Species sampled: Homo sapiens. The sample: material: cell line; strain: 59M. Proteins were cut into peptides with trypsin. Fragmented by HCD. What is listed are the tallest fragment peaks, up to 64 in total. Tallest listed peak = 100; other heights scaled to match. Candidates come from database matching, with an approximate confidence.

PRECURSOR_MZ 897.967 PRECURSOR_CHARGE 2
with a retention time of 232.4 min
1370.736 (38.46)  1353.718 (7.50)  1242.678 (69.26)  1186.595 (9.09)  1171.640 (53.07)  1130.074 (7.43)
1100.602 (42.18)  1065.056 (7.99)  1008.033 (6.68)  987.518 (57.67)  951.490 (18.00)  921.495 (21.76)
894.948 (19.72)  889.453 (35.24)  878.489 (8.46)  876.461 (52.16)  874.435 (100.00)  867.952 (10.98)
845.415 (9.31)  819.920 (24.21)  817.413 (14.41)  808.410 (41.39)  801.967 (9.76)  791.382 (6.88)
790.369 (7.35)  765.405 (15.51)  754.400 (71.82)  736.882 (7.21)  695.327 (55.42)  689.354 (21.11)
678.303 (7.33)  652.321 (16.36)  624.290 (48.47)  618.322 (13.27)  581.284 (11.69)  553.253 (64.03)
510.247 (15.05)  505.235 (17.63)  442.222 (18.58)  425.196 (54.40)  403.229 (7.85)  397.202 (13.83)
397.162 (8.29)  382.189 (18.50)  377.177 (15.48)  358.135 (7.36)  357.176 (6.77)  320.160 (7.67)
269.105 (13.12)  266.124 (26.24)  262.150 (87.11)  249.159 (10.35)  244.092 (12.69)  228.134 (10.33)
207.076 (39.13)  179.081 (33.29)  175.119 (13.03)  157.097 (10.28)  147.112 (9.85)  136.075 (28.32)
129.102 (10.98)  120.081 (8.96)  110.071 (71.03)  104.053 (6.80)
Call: (carb)-LMHQAALLGQALQDSR
Conf.: confident, 99%
PTMs: carbamylation on the N-terminus
Chemical formula: C75H127N25O24S
Share of listed intensity explained: 73%
From protein: Thioredoxin reductase 1, cytoplasmic (TXNRD1, Q16881)
Protein positions: 219-234
Order not shown by the fragments: none
Fragment annotation: 874.44 = y8; 262.15 = y2; 754.40 = y14²⁺; 110.07 = Imm-H; 1242.68 = y12; 553.25 = b4; 987.52 = y9; 695.33 = b6; 425.20 = b3; 1171.64 = y11; 624.29 = b5; 1100.60 = y10; 808.41 = b7; 1370.74 = y13; 889.45 = p-NH3²⁺; 266.12 = internal-HQ; 819.92 = y15²⁺; 921.50 = b8; 689.35 = y6; 505.24 = y4; 377.18 = y3; 817.41 = y7; 397.20 = a3; 618.32 = y5; 269.11 = internal-MH; 175.12 = y1; 244.09 = internal-QD; 129.10 = a1; 157.10 = b1; 397.16 = internal-MHQ; 1353.72 = y13-NH3; 678.30 = b6-NH3; 791.38 = b7-NH3; 104.05 = Imm-M; 357.18 = internal-LQD